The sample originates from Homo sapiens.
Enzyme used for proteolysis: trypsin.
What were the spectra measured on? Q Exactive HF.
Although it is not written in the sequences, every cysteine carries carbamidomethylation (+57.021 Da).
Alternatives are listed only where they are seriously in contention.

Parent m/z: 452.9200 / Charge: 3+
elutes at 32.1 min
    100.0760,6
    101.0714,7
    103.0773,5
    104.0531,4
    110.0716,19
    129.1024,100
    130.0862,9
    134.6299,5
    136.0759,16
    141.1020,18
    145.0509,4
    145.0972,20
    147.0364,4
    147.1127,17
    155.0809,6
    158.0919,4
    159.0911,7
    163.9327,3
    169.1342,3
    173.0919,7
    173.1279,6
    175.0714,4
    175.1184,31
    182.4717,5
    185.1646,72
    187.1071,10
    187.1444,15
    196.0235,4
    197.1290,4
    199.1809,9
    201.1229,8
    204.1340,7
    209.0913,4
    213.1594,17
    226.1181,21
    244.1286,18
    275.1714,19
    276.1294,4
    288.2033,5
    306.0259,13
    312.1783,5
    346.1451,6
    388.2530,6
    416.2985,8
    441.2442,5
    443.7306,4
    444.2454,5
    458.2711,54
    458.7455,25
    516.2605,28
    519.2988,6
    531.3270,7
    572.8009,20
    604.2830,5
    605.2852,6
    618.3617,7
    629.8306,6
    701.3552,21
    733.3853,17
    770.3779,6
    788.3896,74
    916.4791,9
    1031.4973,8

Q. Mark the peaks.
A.
y1 +R: 175.1184
y4 +PSV: 458.2711
y6 +NE: 701.3552
y7 +S: 788.3896
y8 +K: 916.4791
y8++: 458.7455
y9++ +D: 516.2605
y10++ +L: 572.8009
b2 +VL: 213.1594
y1-NH3: 158.0919
y4-NH3: 441.2442
y7-H2O: 770.3779
a2: 185.1646
internal-SV: 187.1071
internal-DK: 244.1286
internal-LDKS: 444.2454

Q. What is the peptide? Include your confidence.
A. VLLDKSNEPSVR [near certain]
Apparently also in the isolation window: ATDVMIAGK/2 at m/z 453.24, with y1 147.1127, b2 173.0919, y2 204.1340, y3 275.1714, y4 388.2530, y5 519.2988, y6 618.3617, y7 733.3853